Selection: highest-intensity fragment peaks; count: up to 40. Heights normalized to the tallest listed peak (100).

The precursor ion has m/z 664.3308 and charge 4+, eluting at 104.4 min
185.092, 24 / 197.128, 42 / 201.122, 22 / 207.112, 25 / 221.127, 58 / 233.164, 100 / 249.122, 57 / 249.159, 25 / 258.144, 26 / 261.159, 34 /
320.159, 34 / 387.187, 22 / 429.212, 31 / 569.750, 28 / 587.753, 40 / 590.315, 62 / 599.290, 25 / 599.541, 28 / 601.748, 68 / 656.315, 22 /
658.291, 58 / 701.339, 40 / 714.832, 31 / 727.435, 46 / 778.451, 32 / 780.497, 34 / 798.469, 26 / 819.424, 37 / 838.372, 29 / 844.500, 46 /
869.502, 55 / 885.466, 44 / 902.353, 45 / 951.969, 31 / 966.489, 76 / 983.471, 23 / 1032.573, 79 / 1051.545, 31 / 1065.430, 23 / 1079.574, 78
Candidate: FIPPSFPNM(ox)DYHLIFTQGKEEK, good, 90%
Modifications: oxidation on M9
Precursor mass error: +2.0 ppm
Matched intensity: 33%
Backbone bonds with an ion: 6 of 21
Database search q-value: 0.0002
From protein: HM13 (MEDL_18272, A0A8S3RFK2)
Protein positions: 130-151
Precursor neutral mass: 2653.294 Da
Residues whose order the peaks leave open: F1-I2, P3-F6, P7-L13, T16-Q17, G18-K22
Identified fragments: 233.164 -> a2 | 1079.574 -> y9 | 966.489 -> y8 | 590.315 -> y5 | 819.424 -> y7 | 261.159 -> b2 | 429.212 -> internal PPSF | 599.541 -> y20⁴⁺ M+1 | 258.144 -> y2-H2O | 599.290 -> y20⁴⁺ | 983.471 -> y16²⁺ | 387.187 -> y3-H2O

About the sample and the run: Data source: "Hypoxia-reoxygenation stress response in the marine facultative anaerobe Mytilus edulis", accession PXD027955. Biological source: Mytilus edulis. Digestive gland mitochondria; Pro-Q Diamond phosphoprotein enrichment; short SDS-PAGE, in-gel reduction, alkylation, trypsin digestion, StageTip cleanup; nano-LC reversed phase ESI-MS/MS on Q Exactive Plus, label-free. Conditions of this sample: material: digestive gland mitochondria; extract: phosphoprotein enrichment; treatment: normoxic control. enzyme=trypsin.